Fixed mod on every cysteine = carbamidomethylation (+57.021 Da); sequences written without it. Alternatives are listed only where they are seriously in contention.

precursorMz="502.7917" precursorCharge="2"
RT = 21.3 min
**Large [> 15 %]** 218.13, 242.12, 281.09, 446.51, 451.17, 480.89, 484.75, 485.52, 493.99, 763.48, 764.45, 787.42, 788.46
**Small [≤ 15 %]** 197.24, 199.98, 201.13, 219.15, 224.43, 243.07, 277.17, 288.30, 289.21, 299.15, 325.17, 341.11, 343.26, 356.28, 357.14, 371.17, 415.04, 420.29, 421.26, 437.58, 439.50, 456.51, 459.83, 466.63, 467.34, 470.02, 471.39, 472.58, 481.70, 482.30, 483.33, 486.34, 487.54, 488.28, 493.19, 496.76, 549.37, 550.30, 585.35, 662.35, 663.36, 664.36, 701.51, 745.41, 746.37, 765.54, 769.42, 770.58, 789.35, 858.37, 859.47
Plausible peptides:
#1 LKTLESDAK (almost certain)
Modifications: none; Elemental formula: C43H77N11O16; Precursor mass error: +13.8 ppm; Share of listed intensity explained: 62%; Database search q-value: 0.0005; Order not fixed by the main ion series: S6-D7
Ion assignments:
y2-NH3	201.13
y2	218.13
b2	242.12
b3-H2O	325.17
b3	343.26
y4	420.29
y4 13C	421.26
y8++	446.51
parent-H2O++	493.99
y5	549.37
y5 13C	550.30
b5	585.35
y6	662.35
y6 13C	663.36
y7-H2O	745.41
y7	763.48
y7 13C	764.45
b7-H2O	769.42
b7-H2O 13C	770.58
b7	787.42
b7 13C	788.46
b8	858.37
b8 13C	859.47

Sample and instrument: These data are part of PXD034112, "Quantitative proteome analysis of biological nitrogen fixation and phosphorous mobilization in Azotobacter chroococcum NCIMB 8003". The sample: organism: Azotobacter chroococcum; strain: NCIMB 8003; material: cells. Digestion was done with trypsin. Run on Orbitrap Fusion, fragmented with CID. MS2 resolution: low (0.5 m/z tolerance).